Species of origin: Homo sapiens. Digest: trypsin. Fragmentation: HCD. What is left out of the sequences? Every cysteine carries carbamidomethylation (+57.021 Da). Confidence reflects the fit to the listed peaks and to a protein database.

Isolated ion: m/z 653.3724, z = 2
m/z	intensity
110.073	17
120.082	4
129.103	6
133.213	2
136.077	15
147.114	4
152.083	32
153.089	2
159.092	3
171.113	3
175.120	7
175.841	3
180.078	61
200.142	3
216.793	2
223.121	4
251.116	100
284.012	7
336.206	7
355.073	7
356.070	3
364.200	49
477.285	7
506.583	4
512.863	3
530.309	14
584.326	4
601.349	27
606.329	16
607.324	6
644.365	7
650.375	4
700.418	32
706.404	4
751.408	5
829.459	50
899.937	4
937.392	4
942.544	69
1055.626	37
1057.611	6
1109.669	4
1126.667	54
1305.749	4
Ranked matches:
1. [Acetyl]-HAILEVAGGQLR: 0.99
Molecular formula: C57H96N18O17; Monoisotopic mass: 1304.7201 Da; Bond coverage: 8 of 11; Observed mass: 1304.730 Da; Stretches of unproven order: G8-L11
Identified fragments:
175.12,y1
530.31,y5
601.35,y6
700.42,y7
829.46,y8
942.54,y9
1055.63,y10
1126.67,y11
180.08,b1
251.12,b2
364.20,b3
477.29,b4
606.33,b5
152.08,a1
223.12,a2
336.21,a3
644.37,precursor-H2O^2
171.11,int(VA)
110.07,imm H